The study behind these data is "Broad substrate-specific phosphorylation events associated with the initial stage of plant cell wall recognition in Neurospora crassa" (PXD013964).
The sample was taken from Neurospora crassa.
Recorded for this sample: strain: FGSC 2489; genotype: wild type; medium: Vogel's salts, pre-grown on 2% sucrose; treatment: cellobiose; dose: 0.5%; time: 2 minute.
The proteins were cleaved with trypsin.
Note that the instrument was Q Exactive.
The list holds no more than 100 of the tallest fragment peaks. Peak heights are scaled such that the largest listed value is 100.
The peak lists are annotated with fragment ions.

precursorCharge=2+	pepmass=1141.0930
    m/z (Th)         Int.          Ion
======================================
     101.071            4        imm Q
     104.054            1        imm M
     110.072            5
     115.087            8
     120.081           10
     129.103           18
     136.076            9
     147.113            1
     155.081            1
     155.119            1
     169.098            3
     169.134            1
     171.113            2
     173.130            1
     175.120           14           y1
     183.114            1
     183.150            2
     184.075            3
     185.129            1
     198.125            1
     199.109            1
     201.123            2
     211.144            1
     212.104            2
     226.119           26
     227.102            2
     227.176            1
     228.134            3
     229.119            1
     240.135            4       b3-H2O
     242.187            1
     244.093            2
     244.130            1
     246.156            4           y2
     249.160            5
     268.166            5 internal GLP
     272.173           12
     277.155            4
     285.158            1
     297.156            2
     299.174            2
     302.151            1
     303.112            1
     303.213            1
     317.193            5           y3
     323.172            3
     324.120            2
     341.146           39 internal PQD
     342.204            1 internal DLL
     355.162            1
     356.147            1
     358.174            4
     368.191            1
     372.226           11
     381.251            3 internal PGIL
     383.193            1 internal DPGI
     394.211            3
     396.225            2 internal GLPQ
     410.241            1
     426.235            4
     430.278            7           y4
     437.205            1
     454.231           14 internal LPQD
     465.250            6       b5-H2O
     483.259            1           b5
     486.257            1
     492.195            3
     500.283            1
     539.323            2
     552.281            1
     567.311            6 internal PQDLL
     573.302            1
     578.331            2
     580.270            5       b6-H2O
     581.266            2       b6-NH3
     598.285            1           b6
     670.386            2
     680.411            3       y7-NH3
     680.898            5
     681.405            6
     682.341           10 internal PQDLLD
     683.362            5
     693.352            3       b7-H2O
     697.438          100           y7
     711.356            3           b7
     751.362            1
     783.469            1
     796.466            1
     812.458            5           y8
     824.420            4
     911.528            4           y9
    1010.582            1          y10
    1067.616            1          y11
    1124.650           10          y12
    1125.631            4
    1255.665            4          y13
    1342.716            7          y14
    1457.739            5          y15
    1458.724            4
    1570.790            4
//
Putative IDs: {"SGLPQDLLDSMGGVVDPGILAAR": 0.99}
Elemental formula: C98H165N27O33S
Calculated mass: 2280.1784 Da
Share of listed intensity explained: 55%
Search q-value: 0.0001
Species: Neurospora crassa
Residues the ladder does not order: S1-Q5, P17-I19